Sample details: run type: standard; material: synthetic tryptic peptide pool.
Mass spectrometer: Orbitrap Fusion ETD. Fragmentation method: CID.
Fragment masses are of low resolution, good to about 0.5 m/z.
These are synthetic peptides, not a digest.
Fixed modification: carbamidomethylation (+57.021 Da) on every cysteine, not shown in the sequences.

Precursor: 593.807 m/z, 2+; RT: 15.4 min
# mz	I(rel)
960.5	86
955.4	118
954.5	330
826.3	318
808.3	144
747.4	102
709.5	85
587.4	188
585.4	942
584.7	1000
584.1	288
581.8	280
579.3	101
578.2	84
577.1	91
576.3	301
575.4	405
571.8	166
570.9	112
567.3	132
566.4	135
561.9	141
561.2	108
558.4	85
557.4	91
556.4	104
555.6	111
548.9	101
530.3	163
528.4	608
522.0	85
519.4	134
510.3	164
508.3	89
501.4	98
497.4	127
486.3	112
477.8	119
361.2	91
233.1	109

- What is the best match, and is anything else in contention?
  TNSHGETVKTL, secure, 99%

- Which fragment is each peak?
  233.1 = y2, 361.2 = y3, 486.3 = y9(2+), 528.4 = b10(2+), 561.2 = y5, 584.7 = precursor-18(2+), 747.4 = y7, 808.3 = b8-18, 826.3 = b8, 954.5 = b9, 955.4 = b9+i

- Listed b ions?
  b8, b9 and b10.